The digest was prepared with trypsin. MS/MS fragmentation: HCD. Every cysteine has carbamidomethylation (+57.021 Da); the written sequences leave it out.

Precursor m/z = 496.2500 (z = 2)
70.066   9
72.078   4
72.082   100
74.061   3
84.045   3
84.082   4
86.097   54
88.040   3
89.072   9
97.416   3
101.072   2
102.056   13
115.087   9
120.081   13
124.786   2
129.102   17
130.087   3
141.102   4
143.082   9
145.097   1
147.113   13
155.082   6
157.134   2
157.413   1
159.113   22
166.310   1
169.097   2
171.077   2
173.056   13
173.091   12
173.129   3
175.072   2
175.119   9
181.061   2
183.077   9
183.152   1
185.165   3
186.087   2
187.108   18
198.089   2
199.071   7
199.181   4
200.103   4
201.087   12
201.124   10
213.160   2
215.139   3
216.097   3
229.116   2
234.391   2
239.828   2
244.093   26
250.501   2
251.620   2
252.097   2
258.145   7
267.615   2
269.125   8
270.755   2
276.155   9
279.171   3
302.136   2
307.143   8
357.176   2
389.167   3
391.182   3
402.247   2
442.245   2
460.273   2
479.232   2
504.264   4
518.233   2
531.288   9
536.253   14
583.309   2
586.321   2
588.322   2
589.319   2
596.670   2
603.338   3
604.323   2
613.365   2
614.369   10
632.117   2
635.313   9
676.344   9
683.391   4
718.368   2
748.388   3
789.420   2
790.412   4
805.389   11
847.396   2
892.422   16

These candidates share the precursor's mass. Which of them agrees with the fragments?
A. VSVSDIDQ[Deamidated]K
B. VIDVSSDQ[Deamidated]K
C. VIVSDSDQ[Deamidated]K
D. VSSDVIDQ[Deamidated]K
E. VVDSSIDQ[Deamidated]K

Option D. Matched b and y ions by option: 7 for A, 5 for B, 5 for C, 10 for D and 5 for E.

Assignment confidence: firm, 99%
Ion assignments:
ion	m/z
imm V	72.082
imm K-NH3	84.082
imm L/I	86.097
imm D	88.040
y1-H2O	129.102
y1-NH3	130.087
y1	147.113
a2	159.113
b2-H2O	169.097
SS internal	175.072
VI-CO internal	185.165
b2	187.108
ID-CO internal	201.124
VI internal	213.160
ID internal	229.116
y2-H2O	258.145
y2	276.155
SDV internal	302.136
b4	389.167
y3	391.182
y4	504.264
b6-H2O	583.309
y5	603.338
y6	718.368
y7	805.389
y8	892.422